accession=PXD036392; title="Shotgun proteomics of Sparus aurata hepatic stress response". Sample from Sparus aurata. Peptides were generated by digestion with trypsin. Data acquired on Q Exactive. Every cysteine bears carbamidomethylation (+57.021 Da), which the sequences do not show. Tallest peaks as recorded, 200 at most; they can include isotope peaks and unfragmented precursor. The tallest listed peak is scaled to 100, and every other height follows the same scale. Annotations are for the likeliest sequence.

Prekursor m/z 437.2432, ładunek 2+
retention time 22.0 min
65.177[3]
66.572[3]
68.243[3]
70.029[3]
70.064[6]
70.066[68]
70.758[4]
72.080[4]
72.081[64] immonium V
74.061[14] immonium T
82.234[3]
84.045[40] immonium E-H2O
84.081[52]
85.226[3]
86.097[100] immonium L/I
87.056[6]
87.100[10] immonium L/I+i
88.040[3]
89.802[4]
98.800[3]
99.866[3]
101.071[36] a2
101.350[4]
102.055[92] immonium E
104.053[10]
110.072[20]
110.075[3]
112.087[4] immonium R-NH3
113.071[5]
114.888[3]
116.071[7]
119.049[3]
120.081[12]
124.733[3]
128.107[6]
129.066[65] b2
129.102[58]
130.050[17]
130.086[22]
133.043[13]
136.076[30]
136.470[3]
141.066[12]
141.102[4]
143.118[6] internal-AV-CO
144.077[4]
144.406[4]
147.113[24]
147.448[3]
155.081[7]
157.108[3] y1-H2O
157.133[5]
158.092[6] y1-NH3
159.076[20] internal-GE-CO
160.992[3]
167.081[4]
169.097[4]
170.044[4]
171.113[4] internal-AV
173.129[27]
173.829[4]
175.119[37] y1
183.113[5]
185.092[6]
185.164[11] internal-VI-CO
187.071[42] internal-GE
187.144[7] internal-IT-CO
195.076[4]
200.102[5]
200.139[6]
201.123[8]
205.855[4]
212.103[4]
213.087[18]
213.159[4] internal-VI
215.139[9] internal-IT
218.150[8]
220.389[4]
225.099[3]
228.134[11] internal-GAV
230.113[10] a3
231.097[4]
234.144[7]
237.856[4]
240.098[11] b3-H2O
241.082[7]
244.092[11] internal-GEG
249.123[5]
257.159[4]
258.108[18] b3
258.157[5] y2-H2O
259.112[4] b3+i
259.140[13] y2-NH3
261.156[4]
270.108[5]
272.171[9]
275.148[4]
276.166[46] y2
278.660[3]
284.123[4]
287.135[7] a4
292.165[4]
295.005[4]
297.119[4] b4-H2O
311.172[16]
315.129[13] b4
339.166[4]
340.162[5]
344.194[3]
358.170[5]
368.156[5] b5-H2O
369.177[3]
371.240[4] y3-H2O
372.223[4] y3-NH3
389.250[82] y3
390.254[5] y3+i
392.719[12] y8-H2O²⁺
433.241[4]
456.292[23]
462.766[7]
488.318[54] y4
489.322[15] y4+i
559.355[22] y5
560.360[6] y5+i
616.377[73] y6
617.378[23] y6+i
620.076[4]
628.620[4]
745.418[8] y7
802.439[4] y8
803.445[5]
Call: AGEGAVITR 99%
Chemical formula: C36H64N12O13
Monoisotopic mass: 872.4716 Da
Mass error: +0.3 ppm
Share of listed intensity explained: 59%
Bond coverage: 8 of 8
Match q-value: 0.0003
Measured neutral mass: 872.472 Da